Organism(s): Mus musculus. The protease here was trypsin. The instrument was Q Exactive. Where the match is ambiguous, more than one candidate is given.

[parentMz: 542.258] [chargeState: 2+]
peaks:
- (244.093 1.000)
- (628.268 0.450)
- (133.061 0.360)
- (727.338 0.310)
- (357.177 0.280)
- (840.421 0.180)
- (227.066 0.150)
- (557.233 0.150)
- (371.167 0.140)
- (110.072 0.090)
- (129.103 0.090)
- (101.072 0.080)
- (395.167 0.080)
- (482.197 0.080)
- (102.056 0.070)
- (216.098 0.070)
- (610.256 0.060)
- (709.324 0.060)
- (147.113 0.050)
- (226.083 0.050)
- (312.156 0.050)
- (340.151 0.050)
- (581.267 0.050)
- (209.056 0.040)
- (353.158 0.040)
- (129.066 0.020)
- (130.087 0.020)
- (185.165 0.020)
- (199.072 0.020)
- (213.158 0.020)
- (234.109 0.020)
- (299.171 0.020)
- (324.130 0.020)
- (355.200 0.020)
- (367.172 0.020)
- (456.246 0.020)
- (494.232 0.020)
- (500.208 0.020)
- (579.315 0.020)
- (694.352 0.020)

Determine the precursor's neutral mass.
Computed: 1082.501 Da. Method: (m/z − 1.00728) × 2.

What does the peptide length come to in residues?
Number of residues: 10.

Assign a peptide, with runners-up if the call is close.
DQLVAGEHSQ, 0.99

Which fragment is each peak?
101.07: imm. Q | 102.06: imm. E | 110.07: imm. H | 129.07: y1-H2O | 185.17: int(LV-CO) | 213.16: int(LV) | 216.10: a2 | 226.08: b2-H2O | 227.07: b2-NH3 | 234.11: y2 | 244.09: b2 | 324.13: int(GEH) | 340.15: b3-NH3 | 353.16: y3-H2O | 357.18: b3 | 371.17: y3 | 395.17: int(AGEH) | 456.25: b4 | 482.20: y4-H2O | 500.21: y4 | 557.23: y5 | 610.26: y6-H2O | 628.27: y6 | 709.32: y7-H2O | 727.34: y7 | 840.42: y8

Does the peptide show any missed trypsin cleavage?
No missed cleavages.